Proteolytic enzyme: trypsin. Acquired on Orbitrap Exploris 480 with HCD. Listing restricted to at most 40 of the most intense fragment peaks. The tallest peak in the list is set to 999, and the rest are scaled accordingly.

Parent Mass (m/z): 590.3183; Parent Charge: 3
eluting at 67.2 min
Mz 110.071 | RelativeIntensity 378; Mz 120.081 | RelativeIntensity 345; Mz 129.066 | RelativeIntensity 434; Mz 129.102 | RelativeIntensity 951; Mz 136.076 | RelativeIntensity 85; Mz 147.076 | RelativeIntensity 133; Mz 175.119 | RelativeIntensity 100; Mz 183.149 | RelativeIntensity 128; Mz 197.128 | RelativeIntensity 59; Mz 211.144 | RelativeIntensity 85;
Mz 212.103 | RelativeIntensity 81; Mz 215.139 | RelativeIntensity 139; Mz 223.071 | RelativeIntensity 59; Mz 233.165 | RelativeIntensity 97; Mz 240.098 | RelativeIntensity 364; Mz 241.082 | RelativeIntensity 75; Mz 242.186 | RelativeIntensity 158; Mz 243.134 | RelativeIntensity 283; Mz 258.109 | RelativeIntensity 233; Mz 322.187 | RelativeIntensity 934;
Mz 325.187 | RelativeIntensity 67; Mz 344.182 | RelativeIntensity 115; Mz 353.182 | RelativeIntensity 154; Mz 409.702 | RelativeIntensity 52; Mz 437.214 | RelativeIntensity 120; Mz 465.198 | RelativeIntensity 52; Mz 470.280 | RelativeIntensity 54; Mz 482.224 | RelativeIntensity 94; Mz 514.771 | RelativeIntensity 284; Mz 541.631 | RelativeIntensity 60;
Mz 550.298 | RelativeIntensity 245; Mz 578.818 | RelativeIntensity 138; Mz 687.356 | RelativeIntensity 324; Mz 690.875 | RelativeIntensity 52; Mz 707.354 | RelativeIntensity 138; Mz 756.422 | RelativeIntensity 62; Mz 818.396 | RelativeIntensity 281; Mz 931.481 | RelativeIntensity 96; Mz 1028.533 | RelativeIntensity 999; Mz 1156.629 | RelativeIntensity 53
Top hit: EQLELKPIMHLDFR - 99%
Mods: none; Molecular formula: C80H129N21O22S; Calculated monoisotopic mass: 1767.9342 Da; Precursor error: -0.6 ppm; Share of listed intensity explained: 76%; Bonds covered: 10 of 13; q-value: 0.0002; Precursor neutral mass: 1767.933 Da; Termini: one end was not made by the enzyme
Assignments: 1028.533 (y8) | 322.187 (y2) | 110.071 (immonium H) | 240.098 (b2-H2O) | 120.081 (immonium F) | 687.356 (y5) | 514.771 (y8++) | 243.134 (int LE) | 818.396 (y6) | 550.298 (y4) | 258.109 (b2) | 242.186 (int LK) | 353.182 (b3-H2O) | 215.139 (int LE-CO) | 707.354 (int PIMHLD) | 578.818 (y9++) | 183.149 (int PI-CO) | 437.214 (y3) | 344.182 (y5++) | 175.119 (y1) | 931.481 (y7) | 482.224 (b4-H2O) | 211.144 (int PI) | 241.082 (b2-NH3) | 756.422 (y12++) | 470.280 (int KPIM) | 1156.629 (y9) | 690.875 (y11-H2O++) | 409.702 (y6++)